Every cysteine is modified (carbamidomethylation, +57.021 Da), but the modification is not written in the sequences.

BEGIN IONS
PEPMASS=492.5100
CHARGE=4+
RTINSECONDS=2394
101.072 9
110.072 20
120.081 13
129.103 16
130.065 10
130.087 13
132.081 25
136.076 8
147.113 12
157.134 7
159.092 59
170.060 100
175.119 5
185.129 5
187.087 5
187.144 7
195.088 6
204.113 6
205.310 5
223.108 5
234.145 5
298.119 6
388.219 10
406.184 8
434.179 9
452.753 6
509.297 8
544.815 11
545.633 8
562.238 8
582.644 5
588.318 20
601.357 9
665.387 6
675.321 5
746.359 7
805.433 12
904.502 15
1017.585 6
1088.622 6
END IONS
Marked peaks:
imm W	159.092
imm H	110.072
y(1)-H2O	129.103
y(8)	904.502
y(1)-NH3	130.087
imm F	120.081
y(7)	805.433
y(1)	147.113
y(10)^2+	544.815
y(4)	388.219
y(11)^2+	601.357
imm Q	101.072
y(9)^2+	509.297
int. LA-CO	157.134
int. GH	195.088
y(8)^2+	452.753
b(2)-NH3	298.119
y(9)	1017.585
y(12)^2+	665.387
y(10)	1088.622
int. LA	185.129
y(2)	234.145
Peptide candidates: {"WQQ[+0.9840]GHQLAIVNRFPGSK": "favoured, 65%", "WQQGHQLAIVNRFPGSK isolated at M+1": "outside chance, 15%", "WQ[+0.9840]QGHQLAIVNRFPGSK": "outside chance, 10%", "WQQGHQ[+0.9840]LAIVNRFPGSK": "outside chance, 5%"}
Taxon: Homo sapiens | Observed mass: 1966.011 Da

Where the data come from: The sample originates from Homo sapiens. The sample: strain: HEK293; material: cells; method: SILAC labelling; fraction: 14. The protein sample was treated with trypsin for digestion. Fragmentation was carried out by HCD.